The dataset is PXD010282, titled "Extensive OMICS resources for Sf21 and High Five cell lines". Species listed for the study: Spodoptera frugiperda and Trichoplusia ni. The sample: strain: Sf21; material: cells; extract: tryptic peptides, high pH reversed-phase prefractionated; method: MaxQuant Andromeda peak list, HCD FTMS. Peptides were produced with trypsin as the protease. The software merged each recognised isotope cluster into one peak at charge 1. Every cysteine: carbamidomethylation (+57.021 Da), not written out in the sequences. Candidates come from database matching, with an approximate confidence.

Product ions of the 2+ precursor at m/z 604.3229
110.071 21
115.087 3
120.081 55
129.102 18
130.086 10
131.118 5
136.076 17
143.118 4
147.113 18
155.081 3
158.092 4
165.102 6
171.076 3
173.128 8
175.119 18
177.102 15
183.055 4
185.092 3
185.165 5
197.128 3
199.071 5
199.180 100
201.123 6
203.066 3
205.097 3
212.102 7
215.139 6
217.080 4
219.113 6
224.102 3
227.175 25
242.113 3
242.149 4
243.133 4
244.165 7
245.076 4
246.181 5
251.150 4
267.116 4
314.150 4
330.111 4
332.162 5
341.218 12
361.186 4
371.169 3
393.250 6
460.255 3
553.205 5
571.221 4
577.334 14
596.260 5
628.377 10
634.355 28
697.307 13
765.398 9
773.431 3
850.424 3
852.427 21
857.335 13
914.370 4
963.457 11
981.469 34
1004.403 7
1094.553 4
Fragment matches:
  147.113 y1+
  246.181 y2+
  393.250 y3+
  577.334 y5+
  634.355 y6+
  765.398 y7+
  852.427 y8+
  981.469 y9+
  1094.553 y10+
  227.175 b2+
  129.102 y1-H2O+
  130.086 y1-NH3+
  963.457 y9-H2O+
  199.180 a2+
  155.081 internal GP
  185.092 internal PS
  199.071 internal ES-H2O
  215.139 internal IE-CO
  217.080 internal ES
  224.102 internal GPS-H2O
  242.113 internal GPS
  243.133 internal IE
  314.150 internal PSF-H2O
  332.162 internal PSF
  120.081 imm F
Likeliest peptide: LIESMGPSFVK (prob. 0.99)
Modifications: none; Elemental formula: C55H90N12O16S; Explained intensity: 61%; Backbone bonds with an ion: 9 of 10; Specificity: one end was not made by the enzyme